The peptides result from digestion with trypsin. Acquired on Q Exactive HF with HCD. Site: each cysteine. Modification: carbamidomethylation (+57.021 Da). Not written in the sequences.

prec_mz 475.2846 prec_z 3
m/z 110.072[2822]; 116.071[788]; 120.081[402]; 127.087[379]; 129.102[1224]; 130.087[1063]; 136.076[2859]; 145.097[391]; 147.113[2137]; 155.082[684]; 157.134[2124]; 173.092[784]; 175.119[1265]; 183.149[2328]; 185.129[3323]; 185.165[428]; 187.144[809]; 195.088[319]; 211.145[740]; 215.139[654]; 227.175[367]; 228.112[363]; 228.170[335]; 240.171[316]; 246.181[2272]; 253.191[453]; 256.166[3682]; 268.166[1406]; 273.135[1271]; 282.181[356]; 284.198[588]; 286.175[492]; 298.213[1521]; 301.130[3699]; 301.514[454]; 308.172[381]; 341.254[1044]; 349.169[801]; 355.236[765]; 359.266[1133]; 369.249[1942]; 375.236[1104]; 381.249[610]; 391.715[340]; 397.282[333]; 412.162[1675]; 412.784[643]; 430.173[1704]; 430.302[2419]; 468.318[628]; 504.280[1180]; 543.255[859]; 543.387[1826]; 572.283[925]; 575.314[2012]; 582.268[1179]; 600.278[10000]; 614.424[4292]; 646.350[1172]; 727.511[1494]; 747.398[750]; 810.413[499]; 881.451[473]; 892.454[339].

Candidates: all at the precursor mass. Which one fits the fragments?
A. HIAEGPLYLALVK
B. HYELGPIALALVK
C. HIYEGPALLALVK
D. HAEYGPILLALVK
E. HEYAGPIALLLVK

B fits best.

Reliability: 99%
Interpreted peaks:
110.072	imm. H
127.087	internal GP-CO
129.102	y1-H2O+
130.087	y1-NH3+
136.076	imm. Y
147.113	y1+
155.082	internal GP
183.149	internal PI-CO
211.145	internal PI
228.170	y2-H2O+
246.181	y2+
256.166	internal ALA
268.166	internal LGP
273.135	a2+
282.181	internal PIA
284.198	internal ALV
298.213	internal IAL
301.130	b2+
341.254	y3-H2O+
349.169	b6++
359.266	y3+
369.249	internal IALA
381.249	internal LGPI
397.282	internal LALV
412.162	b3-H2O+
412.784	y8++
430.173	b3+
430.302	y4+
543.255	b4+
543.387	y5+
572.283	a5+
582.268	b5-H2O+
600.278	b5+
614.424	y6+
727.511	y7+
810.413	b7+
881.451	b8+
Another precursor seems to contribute: LATILYTAAESLR [z=3] - y1+ 175.119, b2+ 185.129, b3+ 286.175, y3+ 375.236, y4+ 504.280, y5+ 575.314, y6+ 646.350, y7+ 747.398